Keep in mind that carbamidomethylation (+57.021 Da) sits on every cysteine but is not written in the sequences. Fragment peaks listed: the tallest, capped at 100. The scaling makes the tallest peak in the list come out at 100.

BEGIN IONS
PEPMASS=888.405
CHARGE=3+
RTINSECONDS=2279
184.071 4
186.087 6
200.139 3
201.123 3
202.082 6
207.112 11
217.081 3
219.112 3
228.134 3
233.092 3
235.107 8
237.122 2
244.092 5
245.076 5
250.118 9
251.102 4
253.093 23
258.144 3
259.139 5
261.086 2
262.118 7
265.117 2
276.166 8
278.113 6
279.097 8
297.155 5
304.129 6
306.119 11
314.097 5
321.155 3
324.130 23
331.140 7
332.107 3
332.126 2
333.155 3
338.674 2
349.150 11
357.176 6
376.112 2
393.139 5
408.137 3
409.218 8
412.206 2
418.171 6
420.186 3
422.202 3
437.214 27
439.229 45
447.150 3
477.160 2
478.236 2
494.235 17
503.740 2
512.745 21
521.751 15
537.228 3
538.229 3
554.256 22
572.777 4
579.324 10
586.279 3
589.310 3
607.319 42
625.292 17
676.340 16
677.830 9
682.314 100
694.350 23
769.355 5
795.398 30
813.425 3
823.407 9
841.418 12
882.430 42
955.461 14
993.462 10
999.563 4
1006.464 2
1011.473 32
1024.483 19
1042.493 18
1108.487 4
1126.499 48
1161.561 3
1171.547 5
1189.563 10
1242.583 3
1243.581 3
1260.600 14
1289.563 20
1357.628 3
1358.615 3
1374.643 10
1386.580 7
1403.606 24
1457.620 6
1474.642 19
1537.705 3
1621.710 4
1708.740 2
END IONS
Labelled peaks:
276.17,y(2) +TR
439.23,y(3) +Y
554.26,y(4) +D
625.29,y(5) +A
682.31,y(6) +G
795.40,y(7) +L
882.43,y(8) +S
1011.47,y(9) +E
1126.50,y(10) +D
1289.56,y(11) +Y
1403.61,y(12) +N
1474.64,y(13) +A
1621.71,y(14) +F
1708.74,y(15) +S
253.09,b(2) +HD
324.13,b(3) +A
437.21,b(4) +I
219.11,b(4)^2+
494.24,b(5) +G
607.32,b(6) +L
694.35,b(7) +S
841.42,b(8) +F
955.46,b(9) +N
478.24,b(9)^2+
1042.49,b(10) +S
521.75,b(10)^2+
1189.56,b(11) +F
1260.60,b(12) +A
1374.64,b(13) +N
1537.71,b(14) +Y
769.36,b(14)^2+
259.14,y(2)-17
422.20,y(3)-17
537.23,y(4)-17
993.46,y(9)-18
1108.49,y(10)-18
1386.58,y(12)-17
1457.62,y(13)-17
306.12,b(3)-18
589.31,b(6)-18
676.34,b(7)-18
338.67,b(7)-18^2+
823.41,b(8)-18
412.21,b(8)-18^2+
1024.48,b(10)-18
512.75,b(10)-18^2+
1171.55,b(11)-18
586.28,b(11)-18^2+
1242.58,b(12)-18
1243.58,b(12)-17
409.22,a(4)
579.32,a(6)
813.43,a(8)
1161.56,a(11)
184.07,int(NS-18)
186.09,int(AN)
201.12,int(LS)
202.08,int(NS)
207.11,int(SF-28)
217.08,int(ES)
235.11,int(SF)
237.12,int(YT-28)
244.09,int(GAD)
245.08,int(DE)
250.12,int(NY-28)
251.10,int(YD-28)
258.14,int(GLS)
262.12,int(FN)
265.12,int(YT)
278.11,int(NY)
279.10,int(YD)
314.10,int(DES-18)
331.14,int(SFN-18)
332.11,int(DES)
333.16,int(FAN)
349.15,int(SFN)
357.18,int(DAIG)
393.14,int(NYD)
408.14,int(YDE)
420.19,int(NSFA)
Match: HDAIGLSFNSFANYDESLGADYTR [almost certain]
Mods: none
Theoretical neutral mass: 2662.1936 Da
Backbone bonds with an ion: 21 of 23
Measured neutral mass: 2662.193 Da
Order not fixed by the main ion series: H1-D2, T23-R24

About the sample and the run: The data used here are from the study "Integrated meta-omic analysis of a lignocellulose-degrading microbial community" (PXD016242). Sample details: organism: SEM1b microbial consortium (Ruminiclostridium thermocellum, Coprothermobacter proteolyticus, Methanothermobacter thermautotrophicus and others); material: cells from culture; medium: spruce cellulose medium; time: 18 h. Digested with trypsin. Instrument used: Q Exactive. Fragmentation used: HCD.